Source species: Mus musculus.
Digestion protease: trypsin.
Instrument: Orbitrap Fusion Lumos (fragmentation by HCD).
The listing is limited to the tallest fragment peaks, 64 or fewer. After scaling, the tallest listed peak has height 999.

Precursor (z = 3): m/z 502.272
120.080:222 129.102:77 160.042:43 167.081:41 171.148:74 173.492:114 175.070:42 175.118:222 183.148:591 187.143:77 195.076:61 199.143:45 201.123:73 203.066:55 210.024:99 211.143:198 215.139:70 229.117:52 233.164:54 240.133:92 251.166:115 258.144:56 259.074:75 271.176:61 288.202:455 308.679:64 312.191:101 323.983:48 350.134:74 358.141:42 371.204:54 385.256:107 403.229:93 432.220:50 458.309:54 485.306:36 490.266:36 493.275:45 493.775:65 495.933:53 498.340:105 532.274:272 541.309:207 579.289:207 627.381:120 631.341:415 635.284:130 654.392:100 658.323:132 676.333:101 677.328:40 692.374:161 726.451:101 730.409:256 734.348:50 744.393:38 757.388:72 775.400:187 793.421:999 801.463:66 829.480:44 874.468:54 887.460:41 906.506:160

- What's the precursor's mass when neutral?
  First m/z − 1.00728, then × 3: 1503.794 Da.

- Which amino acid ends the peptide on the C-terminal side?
  Arginine, i.e. R.

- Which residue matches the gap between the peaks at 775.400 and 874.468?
  The two peaks differ by 99.068; this matches valine (V), residue mass 99.068.

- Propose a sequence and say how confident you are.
  FKDSPTVVVEDLR
Probability: 0.99
Other possibilities: none close

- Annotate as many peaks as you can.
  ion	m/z
immonium F	120.08
y1+	175.12
y2-NH3+	271.18
y2+	288.20
y3+	403.23
y4+	532.27
y5+	631.34
b6-H2O+	658.32
b6+	676.33
y6+	730.41
b7-H2O+	757.39
b7+	775.40
y7+	829.48
b8+	874.47

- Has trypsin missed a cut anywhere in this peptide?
  After K2; 1 in total.

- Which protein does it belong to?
  Arf-GAP with coiled-coil, ANK repeat and PH domain-containing protein 2 (Acap2, Q6ZQK5), residues 302 to 314.